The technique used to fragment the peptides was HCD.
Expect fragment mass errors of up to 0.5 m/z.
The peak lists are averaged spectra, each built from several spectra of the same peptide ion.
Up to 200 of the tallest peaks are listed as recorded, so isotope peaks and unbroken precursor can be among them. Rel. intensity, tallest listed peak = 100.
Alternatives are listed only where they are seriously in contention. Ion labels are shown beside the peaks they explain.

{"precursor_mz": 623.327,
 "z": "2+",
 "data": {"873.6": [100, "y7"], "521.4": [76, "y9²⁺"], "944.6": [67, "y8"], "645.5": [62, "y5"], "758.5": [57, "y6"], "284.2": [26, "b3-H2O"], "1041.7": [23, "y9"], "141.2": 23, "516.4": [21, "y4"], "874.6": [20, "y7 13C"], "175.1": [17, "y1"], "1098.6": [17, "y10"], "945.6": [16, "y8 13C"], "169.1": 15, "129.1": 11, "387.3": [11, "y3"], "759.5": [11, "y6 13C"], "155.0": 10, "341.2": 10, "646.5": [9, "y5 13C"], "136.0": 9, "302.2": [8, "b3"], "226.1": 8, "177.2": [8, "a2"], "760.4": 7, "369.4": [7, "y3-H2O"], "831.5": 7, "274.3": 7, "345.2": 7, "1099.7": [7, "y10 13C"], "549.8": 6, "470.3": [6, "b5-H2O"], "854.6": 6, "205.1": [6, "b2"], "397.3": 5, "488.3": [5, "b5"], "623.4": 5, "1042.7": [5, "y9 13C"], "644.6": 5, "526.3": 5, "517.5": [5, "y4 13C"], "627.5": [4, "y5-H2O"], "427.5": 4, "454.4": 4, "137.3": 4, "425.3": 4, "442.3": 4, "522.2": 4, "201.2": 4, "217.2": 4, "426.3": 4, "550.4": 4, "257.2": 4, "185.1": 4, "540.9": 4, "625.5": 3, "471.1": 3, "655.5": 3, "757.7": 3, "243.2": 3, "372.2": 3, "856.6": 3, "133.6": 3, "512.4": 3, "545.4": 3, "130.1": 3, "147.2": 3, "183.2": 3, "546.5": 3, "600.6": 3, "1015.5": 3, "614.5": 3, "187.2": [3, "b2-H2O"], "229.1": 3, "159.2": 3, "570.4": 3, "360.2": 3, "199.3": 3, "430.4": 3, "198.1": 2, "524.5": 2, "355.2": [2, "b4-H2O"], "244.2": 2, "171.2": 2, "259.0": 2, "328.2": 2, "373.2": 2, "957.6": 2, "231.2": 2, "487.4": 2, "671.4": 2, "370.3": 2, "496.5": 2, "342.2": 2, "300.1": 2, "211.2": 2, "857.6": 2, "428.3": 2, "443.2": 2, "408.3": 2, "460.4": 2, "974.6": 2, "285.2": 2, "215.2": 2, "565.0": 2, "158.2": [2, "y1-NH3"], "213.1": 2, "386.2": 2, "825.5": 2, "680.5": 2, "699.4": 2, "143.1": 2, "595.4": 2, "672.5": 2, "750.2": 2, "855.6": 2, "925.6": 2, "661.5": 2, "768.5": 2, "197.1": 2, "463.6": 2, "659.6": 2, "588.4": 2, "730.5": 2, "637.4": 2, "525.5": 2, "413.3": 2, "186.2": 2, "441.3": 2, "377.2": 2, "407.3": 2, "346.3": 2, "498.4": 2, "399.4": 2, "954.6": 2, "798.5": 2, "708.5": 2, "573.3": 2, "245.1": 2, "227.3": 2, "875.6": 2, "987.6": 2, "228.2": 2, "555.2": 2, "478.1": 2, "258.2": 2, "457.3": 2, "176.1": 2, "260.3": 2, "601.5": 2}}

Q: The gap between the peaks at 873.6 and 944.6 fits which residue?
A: A gap of 71.0 fits alanine (A), residue mass 71.0.

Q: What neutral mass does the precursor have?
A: From (m/z − 1.00728) × 2 we get 1244.639 Da.

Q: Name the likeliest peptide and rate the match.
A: FGPADIEELVR, probability 0.99

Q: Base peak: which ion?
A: The identity of the m/z 873.6 peak is y7: the last 7 residues (DIEELVR), charge 1+.

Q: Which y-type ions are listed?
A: y1, y3, y4, y5, y6, y7, y8, y9 and y10.